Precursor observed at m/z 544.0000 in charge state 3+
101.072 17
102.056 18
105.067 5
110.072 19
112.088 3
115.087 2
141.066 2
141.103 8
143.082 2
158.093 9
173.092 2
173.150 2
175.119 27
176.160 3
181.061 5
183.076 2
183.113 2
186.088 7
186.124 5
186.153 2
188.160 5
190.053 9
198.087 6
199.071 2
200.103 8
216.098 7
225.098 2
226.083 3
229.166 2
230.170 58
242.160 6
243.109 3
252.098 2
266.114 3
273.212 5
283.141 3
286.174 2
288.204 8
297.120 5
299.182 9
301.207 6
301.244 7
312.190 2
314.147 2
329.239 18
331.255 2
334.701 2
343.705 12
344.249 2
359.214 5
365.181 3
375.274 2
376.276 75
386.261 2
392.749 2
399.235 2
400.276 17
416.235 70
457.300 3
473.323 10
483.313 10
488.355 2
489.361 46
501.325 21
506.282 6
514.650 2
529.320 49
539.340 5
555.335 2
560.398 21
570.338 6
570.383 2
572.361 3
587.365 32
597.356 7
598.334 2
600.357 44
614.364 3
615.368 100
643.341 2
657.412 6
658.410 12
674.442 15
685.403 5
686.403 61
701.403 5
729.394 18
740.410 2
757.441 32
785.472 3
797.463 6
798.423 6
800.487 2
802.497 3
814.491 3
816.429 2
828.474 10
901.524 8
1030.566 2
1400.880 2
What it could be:
1) (+229.16)-VATNAAAQNAIK(+229.16) (fairly high)
Mods: a TMT 6/10/11-plex tag on the N-terminus and a TMT 6/10/11-plex tag on K12; Elemental formula: C65[13C]8H126N18[15N]2O21; Calculated monoisotopic mass: 1628.9615 Da; Mass error: +10.2 ppm; Explained intensity: 54%; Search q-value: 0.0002; Protein: Talin-2 (Tln2, Q71LX4); Observed mass: 1628.978 Da; Residues the ladder does not order: none
Labelled peaks: 101.072 (imm Q); 115.087 (internal AA-CO); 143.082 (internal AA); 158.093 (internal NA-CO); 173.092 (internal AT); 186.088 (internal NA); 198.087 (internal TN-H2O); 200.103 (internal AQ); 216.098 (internal TN); 230.170 (whole tag); 243.109 (internal QN); 301.244 (a1); 314.147 (internal AQN); 329.239 (b1); 376.276 (y1); 400.276 (b2); 483.313 (b3-H2O); 489.361 (y2); 501.325 (b3); 560.398 (y3); 597.356 (b4-H2O); 615.368 (b4); 657.412 (y4-NH3); 658.410 (a5); 674.442 (y4); 686.403 (b5); 740.410 (b6-NH3); 757.441 (b6); 785.472 (y5-NH3); 800.487 (a7); 802.497 (y5); 828.474 (b7)

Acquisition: The specimen is from Mus musculus. Conditions of this sample: material: skeletal muscle. Cleaved with trypsin. Instrument = Q Exactive HF.